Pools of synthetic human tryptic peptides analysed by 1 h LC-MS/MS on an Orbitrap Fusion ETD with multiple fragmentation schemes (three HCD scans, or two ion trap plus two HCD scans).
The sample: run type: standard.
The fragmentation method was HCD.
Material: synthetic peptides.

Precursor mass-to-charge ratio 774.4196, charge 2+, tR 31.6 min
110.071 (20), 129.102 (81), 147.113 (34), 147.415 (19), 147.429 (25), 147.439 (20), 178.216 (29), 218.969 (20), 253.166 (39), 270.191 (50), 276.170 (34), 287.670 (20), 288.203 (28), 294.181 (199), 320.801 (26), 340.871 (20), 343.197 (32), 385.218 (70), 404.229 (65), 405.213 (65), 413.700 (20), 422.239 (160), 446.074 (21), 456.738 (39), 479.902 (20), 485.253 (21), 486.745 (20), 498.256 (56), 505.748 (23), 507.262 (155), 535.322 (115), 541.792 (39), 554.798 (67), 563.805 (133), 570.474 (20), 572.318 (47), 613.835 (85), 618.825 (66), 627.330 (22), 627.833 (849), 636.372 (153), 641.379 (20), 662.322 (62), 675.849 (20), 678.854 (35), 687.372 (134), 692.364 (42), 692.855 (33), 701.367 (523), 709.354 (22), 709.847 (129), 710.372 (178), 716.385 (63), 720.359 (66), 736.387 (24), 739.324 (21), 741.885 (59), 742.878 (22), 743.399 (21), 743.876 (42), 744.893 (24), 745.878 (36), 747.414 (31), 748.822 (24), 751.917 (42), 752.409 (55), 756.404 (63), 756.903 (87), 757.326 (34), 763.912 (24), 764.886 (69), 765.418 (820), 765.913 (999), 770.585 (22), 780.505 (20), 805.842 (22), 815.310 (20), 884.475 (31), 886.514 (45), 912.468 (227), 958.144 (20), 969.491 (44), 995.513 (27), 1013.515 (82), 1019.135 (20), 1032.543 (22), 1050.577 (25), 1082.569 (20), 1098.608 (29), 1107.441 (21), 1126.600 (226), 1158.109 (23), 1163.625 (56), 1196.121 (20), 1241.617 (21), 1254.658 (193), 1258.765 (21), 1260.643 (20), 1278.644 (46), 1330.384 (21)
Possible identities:
1) LRDNYIHTLQFK	99%
PTMs: none | Formula: C71H110N20O19 | Monoisotopic mass: 1546.8256 Da | Mass error: -0.6 ppm | Share of listed intensity explained: 74% | Bonds covered: 8 of 11 | Precursor neutral mass: 1546.825 Da | Stretches of unproven order: L1-R2, N4-Y5, I6-H7
Explained peaks: p-NH3 2+ 765.913; b10 2+ 627.833; p-H2O 2+ 765.418; b11 2+ 701.367; b7 912.468; b9 1126.600; y2 294.181; b10 1254.658; y3 422.239; b8 2+ 507.262; y5 636.372; b9 2+ 563.805; y4 535.322; b8 1013.515; y1-H2O 129.102; b3 385.218; b9-H2O 2+ 554.798; b10-H2O 2+ 618.825; y3-NH3 405.213; y3-H2O 404.229; y6-NH3 756.404; b5 662.322; b8-H2O 2+ 498.256; y9 1163.625; b2 270.191; y10 1278.644; y7 886.514; b11-H2O 2+ 692.364; b7 2+ 456.738; b2-NH3 253.166; y2-H2O 276.170; y1 147.113; b11-NH3 2+ 692.855; internal TLQ 343.197; a7 884.475; a9 1098.608; b8-H2O 995.513; y8-NH3 1032.543; H immonium 110.071; y10-H2O 1260.643